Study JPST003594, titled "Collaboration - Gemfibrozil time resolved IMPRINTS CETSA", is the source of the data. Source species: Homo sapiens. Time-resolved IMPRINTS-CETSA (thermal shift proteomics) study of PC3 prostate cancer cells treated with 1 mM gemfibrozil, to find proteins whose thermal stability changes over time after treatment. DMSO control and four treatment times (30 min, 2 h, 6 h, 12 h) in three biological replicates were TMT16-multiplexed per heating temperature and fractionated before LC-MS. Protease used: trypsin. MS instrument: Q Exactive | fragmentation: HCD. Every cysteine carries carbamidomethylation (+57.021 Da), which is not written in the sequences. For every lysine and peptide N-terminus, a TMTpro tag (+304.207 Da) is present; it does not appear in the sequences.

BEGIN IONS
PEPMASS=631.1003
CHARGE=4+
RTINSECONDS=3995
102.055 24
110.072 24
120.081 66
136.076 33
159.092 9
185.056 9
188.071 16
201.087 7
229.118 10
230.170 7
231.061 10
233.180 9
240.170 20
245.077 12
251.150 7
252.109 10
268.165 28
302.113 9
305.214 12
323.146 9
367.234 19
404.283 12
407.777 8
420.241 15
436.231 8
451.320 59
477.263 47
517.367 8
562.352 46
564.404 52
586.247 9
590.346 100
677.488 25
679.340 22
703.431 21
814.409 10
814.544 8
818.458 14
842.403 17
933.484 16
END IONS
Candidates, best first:
#1 DGLLDDEEFALANHLIK (very high)
Mods: only the fixed ones
Error: -0.0 ppm
Intensity explained: 71%
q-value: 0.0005
From protein: EH domain-containing protein 1 (EHD1, Q9H4M9)
Species: Homo sapiens
Observed mass: 2520.372 Da
Residues the ladder does not order: E7-N13
Annotated peaks: b3 at 590.346, immonium F at 120.081, y1 at 451.320, y2 at 564.404, b2 at 477.263, a3 at 562.352, y3 at 677.488, immonium E at 102.055, immonium H at 110.072, b4 at 703.431, b6 at 933.484, b1 at 420.241, b5 at 818.458, intact tag at 305.214, internal DE at 245.077, internal LD at 229.118, internal DD at 231.061, internal NH at 252.109, internal ANH at 323.146, y4 2+ at 407.777, internal LANH at 436.231, y4 at 814.544, internal HL at 251.150